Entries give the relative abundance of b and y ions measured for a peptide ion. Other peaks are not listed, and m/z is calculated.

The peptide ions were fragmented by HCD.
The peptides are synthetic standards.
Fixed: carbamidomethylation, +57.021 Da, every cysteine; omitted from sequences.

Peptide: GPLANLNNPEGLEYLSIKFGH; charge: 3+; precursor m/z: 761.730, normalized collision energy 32
155.0815	61	b2
156.0768	39	y1
213.0982	28	y2
268.1656	42	b3
339.2027	20	b4
344.6925	8	y6++
360.1666	49	y3
401.2345	12	y7++
453.2456	10	b5
482.7662	9	y8++
488.2616	62	y4
547.2875	7	y9++
566.3297	9	b6
601.3456	29	y5
603.8295	1	y10++
632.3402	7	y11++
680.3726	7	b7
688.3777	100	y6
696.8615	2	y12++
745.3879	52	y13++
794.4155	23	b8
801.4617	50	y7
859.4308	7	y15++
915.9729	7	y16++
964.5251	49	y8
972.9943	6	y17++
1008.5129	6	y18++
1020.5109	8	b10
1077.5323	21	b11
1093.5676	33	y9
1190.6165	7	b12
1206.6517	8	y10
1263.6732	21	y11
1319.6591	12	b13
1392.7158	4	y12
1482.7223	2	b14
1489.7686	19	y13
1603.8115	1	y14

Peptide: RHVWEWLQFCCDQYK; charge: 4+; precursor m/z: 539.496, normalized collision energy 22
147.1128	12	y1
294.1673	2	b2
310.1761	7	y2
336.5118	6	b7+++
354.6824	3	b5++
357.1498	5	y5++
379.1980	18	b8+++
393.2357	5	b3
428.2209	9	b9+++
437.1651	20	y6++
438.2347	3	y3
447.7221	37	b6++
504.2641	57	b7++
510.6993	24	y7++
553.2617	12	y4
568.2934	100	b8++
574.7286	4	y8++
579.3150	5	b4
641.8276	27	b9++
708.3576	15	b5
713.2923	65	y5
873.3229	40	y6
894.4370	19	b6
923.4011	6	b13++
1007.5210	10	b7
1020.3914	40	y7
1135.5796	3	b8

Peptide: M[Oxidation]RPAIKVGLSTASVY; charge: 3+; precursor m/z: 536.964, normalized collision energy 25
182.0812	100	y1
281.1496	9	y2
304.1438	6	b2
357.2100	1	b6++
368.1816	1	y3
406.7442	1	b7++
472.2337	2	b4
491.7970	2	b9++
535.3130	4	b10++
585.3177	13	b5
585.8368	6	b11++
621.3553	13	b12++
664.8714	47	b13++
713.4127	2	b6
714.4056	55	b14++
812.4811	2	b7
982.5866	1	b9
1069.6187	1	b10

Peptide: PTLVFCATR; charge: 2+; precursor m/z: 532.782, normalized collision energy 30
175.1190	5	y1
199.1077	45	b2
276.1666	2	y2
312.1918	28	b3
327.6550	3	y5++
347.2037	6	y3
377.1892	2	y6++
411.2602	12	b4
433.7313	1	y7++
484.2551	1	y8++
507.2344	23	y4
558.3286	1	b5
654.3028	99	y5
753.3712	79	y6
866.4553	100	y7
967.5030	64	y8

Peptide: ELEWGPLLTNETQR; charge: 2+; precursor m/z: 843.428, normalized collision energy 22
175.1190	7	y1
243.1339	13	b2
303.1775	5	y2
372.1765	51	b3
404.2252	12	y3
533.2678	7	y4
536.2933	21	y9++
558.2559	23	b4
564.8040	17	y10++
615.2773	42	b5
647.3107	20	y5
657.8437	93	y11++
712.3301	2	b6
722.3650	32	y12++
748.3584	77	y6
778.9070	2	y13++
825.4141	16	b7
861.4424	32	y7
938.4982	20	b8
974.5266	3	y8
1039.5459	5	b9
1071.5793	87	y9
1128.6007	100	y10
1153.5887	1	b10
1282.6313	2	b11
1314.6801	23	y11
1383.6791	1	b12
1443.7227	4	y12
1511.7377	1	b13

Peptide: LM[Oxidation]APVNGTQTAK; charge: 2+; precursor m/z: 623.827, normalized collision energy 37
147.1128	15	y1
218.1499	9	y2
261.1267	100	b2
319.1976	16	y3
332.1638	30	b3
447.2562	12	y4
458.2484	22	y9++
493.7669	4	y10++
548.3038	9	y5
605.3253	28	y6
719.3682	51	y7
818.4366	25	y8
915.4894	95	y9
986.5266	57	y10

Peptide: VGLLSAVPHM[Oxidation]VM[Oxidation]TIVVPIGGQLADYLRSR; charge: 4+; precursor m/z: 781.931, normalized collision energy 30
157.0972	15	b2
175.1190	16	y1
270.1812	82	b3
347.7034	20	y5++
383.2653	16	b4
470.2973	7	b5
482.6002	12	y13+++
515.6230	6	y14+++
541.3344	11	b6
618.3282	10	y11++
634.3305	4	b12++
674.8702	7	y12++
684.8544	11	b13++
694.3995	6	y5
723.3966	84	y13++
772.9308	34	y14++
796.7557	8	y21+++
822.4650	51	y15++
829.1066	100	y22+++
862.1295	12	y23+++
880.4636	13	y7
885.8085	17	y24+++
914.8192	49	y25+++
929.5309	16	y17++
952.5139	30	y26+++
993.5476	12	y8
1052.5828	10	y19++

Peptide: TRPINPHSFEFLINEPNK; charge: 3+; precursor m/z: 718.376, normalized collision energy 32
147.1128	8	y1
244.1292	5	y4++
258.1561	17	b2
261.1557	15	y2
291.6715	13	b5++
340.1979	11	b6++
358.2085	74	y3
408.7274	29	b7++
452.2434	55	b8++
468.2929	9	b4
487.2511	6	y4
525.7776	12	b9++
582.3358	100	b5
590.2989	76	b10++
601.2940	25	y5
663.8331	79	b11++
679.3886	8	b6
714.3781	21	y6
720.3751	42	b12++
737.8699	2	y12++
776.9172	9	b13++
786.3963	5	y13++
816.4475	16	b7
827.4622	17	y7
833.9387	11	b14++
898.4600	11	b15++
903.4796	6	b8
948.4861	4	y16++
974.5306	21	y8
1050.5480	2	b9
1103.5731	14	y9
1179.5906	5	b10
1250.6416	16	y10
1326.6589	3	b11
1337.6736	21	y11
1439.7430	3	b12
1474.7325	2	y12

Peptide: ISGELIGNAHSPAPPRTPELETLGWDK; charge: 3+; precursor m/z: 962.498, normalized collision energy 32
147.1128	19	y1
201.1234	19	b2
258.1448	8	b3
262.1397	36	y2
360.1898	4	y6++
387.1874	100	b4
448.2191	18	y3
500.2715	48	b5
505.2405	38	y4
613.3555	9	b6
618.3246	11	y5
719.3723	13	y6
721.3754	2	b15++
771.4016	2	y13++
799.4259	3	b16++
819.9279	23	y14++
848.4149	5	y7
855.4465	7	y15++
855.4570	7	b9
903.9729	28	y16++
947.4889	24	y17++
961.4989	6	y8
992.5160	9	b10
1016.0184	16	y18++
1051.5369	11	y19++
1079.5480	11	b11
1084.0608	3	b21++
1108.5583	7	y20++
1134.5846	7	b22++
1137.0691	44	y21++
1187.5942	5	y10
1193.6111	16	y22++
1219.6373	4	b24++
1247.6378	6	b13
1250.1532	6	y23++
1314.6744	2	y24++
1344.6907	4	b14
1638.8486	5	y14
1806.9385	5	y16

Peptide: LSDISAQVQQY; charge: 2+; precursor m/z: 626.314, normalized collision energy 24
182.0812	100	y1
201.1234	8	b2
310.1397	21	y2
316.1503	15	b3
429.2344	11	b4
438.1983	17	y3
516.2664	6	b5
537.2667	10	y4
587.3035	7	b6
665.3253	11	y5
715.3621	19	b7
736.3624	7	y6
814.4305	20	b8
823.3945	12	y7
942.4891	5	b9
1051.5055	6	y9
1070.5476	28	b10

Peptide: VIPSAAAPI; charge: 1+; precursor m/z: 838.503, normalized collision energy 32
213.1598	13	b2
229.1547	100	y2
300.1918	28	y3
468.2816	12	b5
539.3188	36	b6
610.3559	55	b7
626.3508	22	y7

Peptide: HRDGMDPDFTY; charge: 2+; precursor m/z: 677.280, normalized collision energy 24
182.0812	12	y1
283.1288	32	y2
294.1673	6	b2
356.6452	1	b6++
409.1942	1	b3
430.1973	8	y3
462.6851	33	b8++
536.2192	54	b9++
586.7431	100	b10++
597.2562	6	b5
642.2770	42	y5
712.2831	77	b6
757.3039	3	y6
924.3629	24	b8
1060.3928	2	y9
1071.4313	31	b9
1172.4789	5	b10
1216.4939	3	y10

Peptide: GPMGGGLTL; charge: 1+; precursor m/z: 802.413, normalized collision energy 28
155.0815	13	b2
233.1496	22	y2
286.1220	13	b3
343.1435	16	b4
346.2336	2	y3
400.1649	23	b5
457.1864	54	b6
460.2766	5	y5
517.2980	21	y6
570.2704	100	b7
648.3385	4	y7
671.3181	61	b8
745.3913	11	y8

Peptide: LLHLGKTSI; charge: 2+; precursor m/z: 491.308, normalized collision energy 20
110.0706	3	imm. H
132.1019	11	y1
219.1339	5	y2
227.1754	6	b2
320.1816	2	y3
364.2343	22	b3
378.2242	100	y7++
425.7609	9	b8++
434.7662	16	y8++
448.2766	1	y4
477.3184	12	b4
505.2980	18	y5
534.3398	1	b5
618.3821	17	y6
662.4348	2	b6
755.4410	14	y7
763.4825	3	b7
850.5145	8	b8
868.5251	2	y8